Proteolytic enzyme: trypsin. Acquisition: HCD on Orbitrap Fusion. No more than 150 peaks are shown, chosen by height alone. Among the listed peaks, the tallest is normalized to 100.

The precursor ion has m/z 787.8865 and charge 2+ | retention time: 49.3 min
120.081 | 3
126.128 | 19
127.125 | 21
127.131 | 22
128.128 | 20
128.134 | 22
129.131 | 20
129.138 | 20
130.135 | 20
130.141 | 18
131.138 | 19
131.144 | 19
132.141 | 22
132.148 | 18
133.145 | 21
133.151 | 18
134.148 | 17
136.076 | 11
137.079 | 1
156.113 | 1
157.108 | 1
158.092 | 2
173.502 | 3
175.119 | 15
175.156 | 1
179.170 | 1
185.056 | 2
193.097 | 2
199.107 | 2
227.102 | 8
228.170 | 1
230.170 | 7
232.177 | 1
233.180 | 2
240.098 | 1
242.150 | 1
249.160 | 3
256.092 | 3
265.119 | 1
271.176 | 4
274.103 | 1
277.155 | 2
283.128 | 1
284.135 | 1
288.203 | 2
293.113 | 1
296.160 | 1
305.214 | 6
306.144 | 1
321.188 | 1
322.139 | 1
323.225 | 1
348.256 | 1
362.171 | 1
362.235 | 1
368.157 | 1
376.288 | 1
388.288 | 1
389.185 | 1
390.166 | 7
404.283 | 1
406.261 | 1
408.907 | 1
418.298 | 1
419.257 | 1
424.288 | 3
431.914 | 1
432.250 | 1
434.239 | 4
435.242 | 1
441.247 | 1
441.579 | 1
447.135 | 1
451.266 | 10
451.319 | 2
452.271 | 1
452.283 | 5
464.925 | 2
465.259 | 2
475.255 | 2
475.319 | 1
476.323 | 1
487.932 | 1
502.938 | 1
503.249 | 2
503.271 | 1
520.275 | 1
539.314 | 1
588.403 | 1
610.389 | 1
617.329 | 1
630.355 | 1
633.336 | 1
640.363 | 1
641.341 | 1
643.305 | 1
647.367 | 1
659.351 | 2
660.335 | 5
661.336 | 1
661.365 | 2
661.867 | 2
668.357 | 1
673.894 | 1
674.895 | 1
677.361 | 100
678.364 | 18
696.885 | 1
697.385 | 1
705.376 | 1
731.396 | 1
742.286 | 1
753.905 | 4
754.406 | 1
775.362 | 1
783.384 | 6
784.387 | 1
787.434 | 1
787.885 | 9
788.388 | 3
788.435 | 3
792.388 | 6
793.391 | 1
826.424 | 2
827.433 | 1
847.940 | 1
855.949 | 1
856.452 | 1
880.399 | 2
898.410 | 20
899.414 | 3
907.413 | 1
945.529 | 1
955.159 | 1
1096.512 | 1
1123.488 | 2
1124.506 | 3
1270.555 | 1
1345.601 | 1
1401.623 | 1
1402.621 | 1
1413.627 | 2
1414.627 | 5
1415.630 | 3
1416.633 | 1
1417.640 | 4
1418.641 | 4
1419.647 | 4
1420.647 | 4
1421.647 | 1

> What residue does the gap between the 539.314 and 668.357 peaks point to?
The step is 129.043; glutamate (E) has residue mass 129.043 and matches it.

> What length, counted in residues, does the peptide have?
10 residues in total.

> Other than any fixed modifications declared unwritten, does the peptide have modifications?
Modified: yes (a TMTpro tag on the N-terminus).

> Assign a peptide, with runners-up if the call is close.
1. [+304.2071]-FSEDDPEYLR (confident)

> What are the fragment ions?
y5 = 677.361, tag reporter = 127.131, tag reporter = 132.141, tag reporter = 128.134, tag reporter = 133.145, tag reporter = 127.125, tag reporter = 129.138, b5 = 898.410, tag reporter = 128.128, tag reporter = 129.131, tag reporter = 130.135, tag reporter = 131.144, tag reporter = 126.128, tag reporter = 131.138, tag reporter = 133.151, y5 iso1 = 678.364, tag reporter = 130.141, tag reporter = 132.148, tag reporter = 134.148, y1 = 175.119, immonium Y = 136.076, y3 = 451.266, precursor^2 = 787.885, int PE = 227.102, int PEY = 390.166, intact tag = 305.214, y6 = 792.388, b4 = 783.384, y5-NH3 = 660.335, b1 = 452.283, y2-NH3 = 271.176, y3-NH3 = 434.239, b5 iso1 = 899.414, precursor^2 iso1 = 788.388, immonium F = 120.081, int YL-CO = 249.160, a1 = 424.288, b7 = 1124.506, y1-NH3 = 158.092, int PEYL = 503.249, int YL = 277.155, int PE-CO = 199.107, y2 = 288.203, y5-H2O = 659.351, y9 = 1123.488, b5-H2O = 880.399, y6 iso1 = 793.391, y6-NH3 = 775.362, b3 = 668.357, b2 = 539.314, y7 = 907.413, int SEDD = 447.135, y3-NH3 iso1 = 435.242, immonium Y iso1 = 137.079, b4 iso1 = 784.387, y1-H2O = 157.108, int EY-CO = 265.119, y5-NH3 iso1 = 661.336, a7 = 1096.512, a3 = 640.363, int EY = 293.113, y3 iso1 = 452.271

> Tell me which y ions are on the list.
y1, y2, y3, y5, y6, y7 and y9.

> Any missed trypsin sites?
There are none.